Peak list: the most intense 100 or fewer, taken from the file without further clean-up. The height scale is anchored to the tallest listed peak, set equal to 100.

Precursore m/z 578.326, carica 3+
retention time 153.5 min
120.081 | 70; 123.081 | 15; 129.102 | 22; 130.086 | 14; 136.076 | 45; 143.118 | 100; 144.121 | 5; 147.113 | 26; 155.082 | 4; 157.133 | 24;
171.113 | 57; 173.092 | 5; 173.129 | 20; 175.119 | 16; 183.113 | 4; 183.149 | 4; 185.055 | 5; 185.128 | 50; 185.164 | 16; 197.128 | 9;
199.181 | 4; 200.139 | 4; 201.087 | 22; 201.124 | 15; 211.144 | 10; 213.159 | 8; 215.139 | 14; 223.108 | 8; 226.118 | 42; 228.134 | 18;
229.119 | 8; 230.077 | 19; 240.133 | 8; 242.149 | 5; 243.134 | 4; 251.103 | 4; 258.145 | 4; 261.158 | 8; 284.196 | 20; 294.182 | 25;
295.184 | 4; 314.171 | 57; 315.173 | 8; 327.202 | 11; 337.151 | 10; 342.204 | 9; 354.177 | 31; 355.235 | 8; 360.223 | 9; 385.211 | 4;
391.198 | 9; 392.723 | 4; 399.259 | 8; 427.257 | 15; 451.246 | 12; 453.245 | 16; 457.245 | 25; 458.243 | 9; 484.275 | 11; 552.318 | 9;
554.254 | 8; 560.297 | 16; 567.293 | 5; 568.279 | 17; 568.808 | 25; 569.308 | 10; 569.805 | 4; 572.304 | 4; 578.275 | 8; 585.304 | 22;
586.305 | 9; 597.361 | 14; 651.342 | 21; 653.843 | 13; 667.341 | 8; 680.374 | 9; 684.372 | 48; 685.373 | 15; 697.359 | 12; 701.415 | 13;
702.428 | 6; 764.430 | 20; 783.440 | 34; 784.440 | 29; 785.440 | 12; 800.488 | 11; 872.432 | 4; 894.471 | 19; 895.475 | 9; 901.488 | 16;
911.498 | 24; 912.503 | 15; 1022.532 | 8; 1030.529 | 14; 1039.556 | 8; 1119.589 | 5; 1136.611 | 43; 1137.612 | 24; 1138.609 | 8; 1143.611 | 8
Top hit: AVLAELPQQVVQYFK
Estimated confidence: very high
Modifications: none
Theoretical neutral mass: 1731.9560 Da
Backbone bonds with an ion: 13 of 14
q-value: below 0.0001
From protein: Copine-2 (Cpne2, P59108)
Species: Mus musculus
Neutral mass: 1731.956 Da
Residues whose order the peaks leave open: A1-V2
Fragment matches:
m/z 120.081: immonium F
m/z 129.102: y1-H2O
m/z 130.086: y1-NH3
m/z 136.076: immonium Y
m/z 143.118: a2
m/z 144.121: a2 iso1
m/z 147.113: y1
m/z 157.133: internal LA-CO
m/z 171.113: b2
m/z 173.092: internal AE-CO
m/z 183.149: internal LP-CO
m/z 185.128: internal LA
m/z 185.164: internal VL-CO
m/z 200.139: internal QV-CO
m/z 201.087: internal AE
m/z 211.144: internal LP
m/z 213.159: internal VL
m/z 215.139: internal EL-CO
m/z 226.118: internal PQ
m/z 228.134: internal QV
m/z 243.134: internal EL
m/z 284.196: b3
m/z 294.182: y2
m/z 295.184: y2 iso1
m/z 314.171: internal LAE
m/z 315.173: internal LAE iso1
m/z 327.202: internal QVV
m/z 354.177: internal PQQ
m/z 355.235: b4
m/z 391.198: internal VQY
m/z 427.257: internal LAEL
m/z 453.245: internal PQQV
m/z 457.245: y3
m/z 484.275: b5
m/z 552.318: internal PQQVV
m/z 560.297: y9-NH3^2
m/z 567.293: y4-H2O
m/z 568.279: y4-NH3
m/z 568.808: y9^2
m/z 569.308: y9^2 iso1
m/z 569.805: y9^2 iso2
m/z 585.304: y4
m/z 586.305: y4 iso1
m/z 597.361: b6
m/z 667.341: y5-NH3
m/z 680.374: internal PQQVVQ
m/z 684.372: y5
m/z 685.373: y5 iso1
m/z 783.440: y6
m/z 784.440: y6 iso1
m/z 785.440: y6 iso2
m/z 894.471: y7-NH3
m/z 895.475: y7-NH3 iso1
m/z 911.498: y7
m/z 912.503: y7 iso1
m/z 1022.532: y8-NH3
m/z 1039.556: y8
m/z 1119.589: y9-NH3
m/z 1136.611: y9
m/z 1137.612: y9 iso1
m/z 1138.609: y9 iso2
Apparently also in the isolation window: DNLSYIEHIFEISR, 3+, precursor 579.29. Ions: y1 175.119, b2 230.077, y5 651.342, y6 764.430, y7 901.488, y8 1030.529, y9 1143.611

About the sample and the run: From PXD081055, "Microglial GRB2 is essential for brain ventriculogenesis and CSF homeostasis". The sample under study is from Mus musculus. The protein sample was treated with trypsin for digestion. Setup: Q Exactive Plus, HCD.